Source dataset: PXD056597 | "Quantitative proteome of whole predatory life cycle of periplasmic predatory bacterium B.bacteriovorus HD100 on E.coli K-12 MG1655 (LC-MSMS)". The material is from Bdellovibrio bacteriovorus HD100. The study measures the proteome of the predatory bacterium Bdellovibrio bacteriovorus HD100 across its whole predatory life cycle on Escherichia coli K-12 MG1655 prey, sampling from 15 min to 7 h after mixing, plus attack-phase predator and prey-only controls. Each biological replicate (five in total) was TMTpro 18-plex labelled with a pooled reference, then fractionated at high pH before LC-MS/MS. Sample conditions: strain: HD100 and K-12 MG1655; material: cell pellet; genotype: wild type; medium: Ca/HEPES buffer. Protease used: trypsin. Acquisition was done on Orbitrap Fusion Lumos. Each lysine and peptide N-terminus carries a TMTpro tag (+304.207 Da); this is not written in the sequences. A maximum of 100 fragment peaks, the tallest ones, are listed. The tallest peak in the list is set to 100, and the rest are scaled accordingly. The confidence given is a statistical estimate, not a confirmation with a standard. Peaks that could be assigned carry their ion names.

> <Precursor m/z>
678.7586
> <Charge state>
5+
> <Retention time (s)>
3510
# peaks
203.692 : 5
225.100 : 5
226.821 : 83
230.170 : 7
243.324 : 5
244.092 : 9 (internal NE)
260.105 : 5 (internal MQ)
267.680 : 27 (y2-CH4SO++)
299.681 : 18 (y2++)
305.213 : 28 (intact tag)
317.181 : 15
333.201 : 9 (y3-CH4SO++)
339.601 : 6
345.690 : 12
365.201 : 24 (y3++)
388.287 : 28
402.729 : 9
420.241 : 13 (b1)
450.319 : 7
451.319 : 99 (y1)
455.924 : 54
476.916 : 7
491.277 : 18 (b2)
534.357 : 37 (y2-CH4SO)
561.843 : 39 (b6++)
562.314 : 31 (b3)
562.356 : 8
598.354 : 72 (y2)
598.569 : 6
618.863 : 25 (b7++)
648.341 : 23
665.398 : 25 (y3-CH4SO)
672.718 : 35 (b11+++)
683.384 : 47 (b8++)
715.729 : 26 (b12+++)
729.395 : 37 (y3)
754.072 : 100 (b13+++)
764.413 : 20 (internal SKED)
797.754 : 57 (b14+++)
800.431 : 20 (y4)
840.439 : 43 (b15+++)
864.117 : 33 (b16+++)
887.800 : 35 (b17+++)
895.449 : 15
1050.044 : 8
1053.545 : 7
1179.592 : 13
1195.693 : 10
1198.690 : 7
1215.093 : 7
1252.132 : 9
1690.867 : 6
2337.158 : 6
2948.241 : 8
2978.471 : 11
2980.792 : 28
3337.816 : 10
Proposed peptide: DAAAGKNEMSKEDMQAAMM[+15.9949]K, secure, 99%
Modifications: oxidation on M19
Theoretical neutral mass: 3388.7605 Da
Explained intensity: 69%
Bond coverage: 15 of 19
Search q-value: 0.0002
Protein's organism: Bdellovibrio bacteriovorus
Precursor neutral mass: 3388.757 Da
Residues the ladder does not order: A4-K6, M9-K11